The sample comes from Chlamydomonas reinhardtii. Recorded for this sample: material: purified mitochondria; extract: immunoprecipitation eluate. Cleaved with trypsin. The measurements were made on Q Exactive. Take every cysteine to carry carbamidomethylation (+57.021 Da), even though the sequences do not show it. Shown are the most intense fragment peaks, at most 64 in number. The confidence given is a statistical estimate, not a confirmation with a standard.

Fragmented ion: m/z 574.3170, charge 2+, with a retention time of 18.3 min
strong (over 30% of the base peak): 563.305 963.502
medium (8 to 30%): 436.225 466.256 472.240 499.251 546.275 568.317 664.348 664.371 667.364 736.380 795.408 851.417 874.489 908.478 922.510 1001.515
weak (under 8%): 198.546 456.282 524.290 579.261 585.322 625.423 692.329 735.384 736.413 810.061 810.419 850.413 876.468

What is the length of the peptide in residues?
11 residues in total.

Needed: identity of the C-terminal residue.
Arginine, symbol R.

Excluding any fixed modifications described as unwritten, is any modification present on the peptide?
No.

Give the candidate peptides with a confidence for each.
ALLDATPGHPR [99%]

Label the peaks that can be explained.
563.305 y5, 963.502 y9, 664.348 y6, 466.256 y4, 546.275 y5-NH3, 664.371 b7-H2O, 876.468 b9, 585.322 b6, 850.413 y8, 735.384 y7

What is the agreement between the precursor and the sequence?
The calculated value is m/z 574.3146, and the resulting error is +4.3 ppm.

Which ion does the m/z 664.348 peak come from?
That's y6 at m/z 664.348, in other words the last 6 residues (TPGHPR), charge 1+.

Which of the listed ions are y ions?
y4, y5, y6, y7, y8 and y9.

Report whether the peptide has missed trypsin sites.
None were missed.